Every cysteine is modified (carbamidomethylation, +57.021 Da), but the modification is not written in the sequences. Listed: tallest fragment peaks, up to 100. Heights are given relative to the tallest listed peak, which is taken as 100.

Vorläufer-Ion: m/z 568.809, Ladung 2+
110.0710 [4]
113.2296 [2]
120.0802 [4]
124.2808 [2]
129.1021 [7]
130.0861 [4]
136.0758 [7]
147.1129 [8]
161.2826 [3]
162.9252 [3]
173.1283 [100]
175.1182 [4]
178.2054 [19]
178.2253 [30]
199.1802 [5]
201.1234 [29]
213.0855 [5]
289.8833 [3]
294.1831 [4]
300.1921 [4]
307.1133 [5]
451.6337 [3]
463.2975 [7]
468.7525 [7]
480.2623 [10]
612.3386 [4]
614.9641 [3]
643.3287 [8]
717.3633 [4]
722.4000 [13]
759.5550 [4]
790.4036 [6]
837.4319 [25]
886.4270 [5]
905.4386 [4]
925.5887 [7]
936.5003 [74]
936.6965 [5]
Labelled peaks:
immonium F	120.0802
y1-H2O	129.1021
y1-NH3	130.0861
y1	147.1129
a2	173.1283
b2	201.1234
y2	294.1831
b3	300.1921
y6++	468.7525
y3	480.2623
y4	722.4000
y5	837.4319
y6	936.5003
Sequence: TVVDK(gg)WFK
Match probability: 0.99
Modifications: a diglycine remnant of ubiquitin on K5
Molecular formula: C54H81N13O14
Cleavages seen: 6 of 7
From protein: Cystathionine beta-synthase (CBS, P35520)
Measured neutral mass: 1135.603 Da
Residues whose order the peaks leave open: T1-V2

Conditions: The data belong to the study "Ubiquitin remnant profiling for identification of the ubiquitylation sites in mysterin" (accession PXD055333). The sample was sourced from Homo sapiens. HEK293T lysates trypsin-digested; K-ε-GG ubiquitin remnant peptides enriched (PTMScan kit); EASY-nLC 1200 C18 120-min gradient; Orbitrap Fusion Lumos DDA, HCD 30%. Sample details: strain: HEK293T; material: cells; genotype: mysterin RING finger mutant (H4014N) overexpression; extract: K-ε-GG ubiquitin remnant peptide enrichment. The proteins were cleaved with trypsin. Which instrument and fragmentation? Orbitrap Fusion Lumos and HCD.